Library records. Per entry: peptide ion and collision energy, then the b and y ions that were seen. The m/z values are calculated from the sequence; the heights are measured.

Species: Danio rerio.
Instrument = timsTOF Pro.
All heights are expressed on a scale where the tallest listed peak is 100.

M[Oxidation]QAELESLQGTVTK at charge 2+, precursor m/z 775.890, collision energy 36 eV
BEGIN PEAKS
(248.160,25.9) y2
(276.101,64.3) b2
(347.138,44.7) b3
(347.229,34.8) y3
(448.277,33.9) y4
(476.181,48.2) b4
(505.298,42.0) y5
(589.265,49.1) b5
(633.357,61.6) y6
(718.308,9.8) b6
(746.441,10.7) y7
(805.340,42.0) b7
(833.473,8.0) y8
(918.424,50.9) b8
(962.515,27.7) y9
(1046.482,40.2) b9
(1075.599,100.0) y10
(1204.642,8.0) y11
(1275.679,12.5) y12
END PEAKS

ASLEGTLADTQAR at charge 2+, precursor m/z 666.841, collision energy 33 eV
BEGIN PEAKS
(246.156,8.1) y2
(272.160,19.2) b3
(374.215,11.6) y3
(401.203,29.5) b4
(458.225,9.2) b5
(475.262,41.2) y4
(559.272,5.2) b6
(590.289,85.6) y5
(661.326,100.0) y6
(672.356,4.7) b7
(743.393,7.4) b8
(774.410,23.8) y7
(858.420,1.6) b9
(875.458,46.4) y8
(932.480,10.3) y9
(1061.522,7.7) y10
(1174.606,1.6) y11
END PEAKS

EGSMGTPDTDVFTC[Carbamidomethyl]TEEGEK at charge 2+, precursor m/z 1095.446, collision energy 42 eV
BEGIN PEAKS
(274.103,75.0) b3
(333.177,44.4) y3
(405.144,62.5) b4
(462.165,33.3) b5
(462.219,48.6) y4
(563.213,100.0) b6
(591.262,98.6) y5
(660.266,66.7) b7
(692.310,45.8) y6
(775.293,40.3) b8
(852.340,12.5) y7
(876.340,68.1) b9
(953.388,80.6) y8
(1090.436,13.9) b11
(1100.456,37.5) y9
END PEAKS

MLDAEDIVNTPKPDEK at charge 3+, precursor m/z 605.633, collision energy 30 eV
BEGIN PEAKS
(245.132,14.5) b2
(276.155,26.8) y2
(357.195,42.7) y6^2+
(360.159,37.0) b3
(391.182,34.1) y3
(407.719,29.0) y7^2+
(431.196,15.9) b4
(488.235,89.1) y4
(514.275,44.9) y9^2+
(560.238,13.8) b5
(570.817,36.2) y10^2+
(616.330,10.1) y5
(628.330,65.9) y11^2+
(664.332,40.6) b12^2+
(675.265,28.3) b6
(692.851,30.4) y12^2+
(712.858,20.3) b13^2+
(713.383,71.7) y6
(728.370,36.2) y13^2+
(785.883,100.0) y14^2+
(788.349,28.3) b7
(814.430,24.6) y7
(842.425,94.2) y15^2+
(887.418,23.9) b8
(928.473,50.0) y8
(1001.461,29.7) b9
(1027.542,21.7) y9
(1140.626,14.5) y10
(1255.653,7.2) y11
END PEAKS